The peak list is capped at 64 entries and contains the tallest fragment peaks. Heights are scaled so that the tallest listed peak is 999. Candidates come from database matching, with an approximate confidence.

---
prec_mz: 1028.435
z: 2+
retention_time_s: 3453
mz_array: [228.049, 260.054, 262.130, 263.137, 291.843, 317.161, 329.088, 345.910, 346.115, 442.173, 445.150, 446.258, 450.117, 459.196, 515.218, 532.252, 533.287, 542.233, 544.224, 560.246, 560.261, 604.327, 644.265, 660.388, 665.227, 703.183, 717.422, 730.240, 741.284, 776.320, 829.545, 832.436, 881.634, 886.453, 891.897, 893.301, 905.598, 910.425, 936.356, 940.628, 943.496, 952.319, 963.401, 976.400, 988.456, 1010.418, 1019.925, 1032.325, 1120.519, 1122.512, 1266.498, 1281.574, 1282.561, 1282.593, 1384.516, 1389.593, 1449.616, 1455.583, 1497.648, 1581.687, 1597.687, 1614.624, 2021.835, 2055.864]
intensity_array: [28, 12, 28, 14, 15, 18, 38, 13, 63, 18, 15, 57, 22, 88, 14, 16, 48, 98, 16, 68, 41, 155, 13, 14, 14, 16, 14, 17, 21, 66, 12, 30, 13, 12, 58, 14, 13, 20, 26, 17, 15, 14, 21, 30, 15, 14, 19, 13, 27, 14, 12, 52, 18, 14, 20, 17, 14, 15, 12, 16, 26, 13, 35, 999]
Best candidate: NC[Carbamidomethyl]ALTSEC[Carbamidomethyl]C[Carbamidomethyl]QDIASALDK (99%)
Molecular formula: C80H134N24O33S3
Share of listed intensity explained: 68%
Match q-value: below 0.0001
Protein: NLR family pyrin domain containing 8 (NLRP8, E1BL33)
Position in protein: 908-925
Observed mass: 2054.855 Da
Marked peaks: prec at 2055.864 | y6 at 604.327 | b5-H2O at 542.233 | b4 at 459.196 | b5 at 560.246 | b7 at 776.320 | b3 at 346.115 | y4 at 446.258 | y5 at 533.287 | b3-NH3 at 329.088 | y8 at 832.436 | y10 at 1120.519 | b8 at 936.356 | y14 at 1597.687 | prec-NH3++ at 1019.925 | b4-NH3 at 442.173 | a5 at 532.252 | y7 at 717.422

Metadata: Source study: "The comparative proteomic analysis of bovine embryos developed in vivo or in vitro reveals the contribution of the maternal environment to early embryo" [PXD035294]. Origin (species): Bos taurus. The protein sample was treated with trypsin for digestion. The data come from timsTOF.